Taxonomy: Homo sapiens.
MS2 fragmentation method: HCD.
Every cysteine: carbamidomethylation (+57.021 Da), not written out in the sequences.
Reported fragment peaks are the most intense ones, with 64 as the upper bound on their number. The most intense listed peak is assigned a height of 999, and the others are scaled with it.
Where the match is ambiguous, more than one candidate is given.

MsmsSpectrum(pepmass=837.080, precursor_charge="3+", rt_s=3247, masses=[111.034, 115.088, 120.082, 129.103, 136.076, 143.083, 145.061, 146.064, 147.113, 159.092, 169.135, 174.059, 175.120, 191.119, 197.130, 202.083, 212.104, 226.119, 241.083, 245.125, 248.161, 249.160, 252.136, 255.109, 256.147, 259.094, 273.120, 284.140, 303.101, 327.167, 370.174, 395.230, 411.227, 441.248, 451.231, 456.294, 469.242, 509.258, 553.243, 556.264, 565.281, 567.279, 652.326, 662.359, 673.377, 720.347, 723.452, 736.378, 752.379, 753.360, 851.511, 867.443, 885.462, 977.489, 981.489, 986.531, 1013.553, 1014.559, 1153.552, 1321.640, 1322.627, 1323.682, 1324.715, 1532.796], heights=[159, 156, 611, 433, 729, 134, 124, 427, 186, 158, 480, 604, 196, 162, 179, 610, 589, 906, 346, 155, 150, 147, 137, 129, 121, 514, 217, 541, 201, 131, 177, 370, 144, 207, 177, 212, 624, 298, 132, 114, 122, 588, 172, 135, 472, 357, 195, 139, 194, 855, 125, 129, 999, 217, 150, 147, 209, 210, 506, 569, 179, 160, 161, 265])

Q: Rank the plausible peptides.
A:
#1 SGGAPVPWPQPNPATADIWGDFTK - firm

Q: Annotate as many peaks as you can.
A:
immonium F: 120.082
y1-H2O: 129.103
b2: 145.061
y1: 147.113
immonium W: 159.092
b3: 202.083
int. GAP: 226.119
a4: 245.125
y2: 248.161
b4-H2O: 255.109
b4: 273.120
y5²⁺: 284.140
b5: 370.174
y3: 395.230
a6: 441.248
b6-H2O: 451.231
b6: 469.242
y5: 567.279
y12-H2O²⁺: 652.326
int. PWPQPN: 720.347
b8: 752.379
y6: 753.360
b10: 977.489
y10: 1153.552
y12: 1321.640

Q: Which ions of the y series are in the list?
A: y1, y2, y3, y5, y6, y10 and y12.

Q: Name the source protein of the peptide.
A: Adaptin ear-binding coat-associated protein 2 (NECAP2, Q9NVZ3), residues 222 to 245.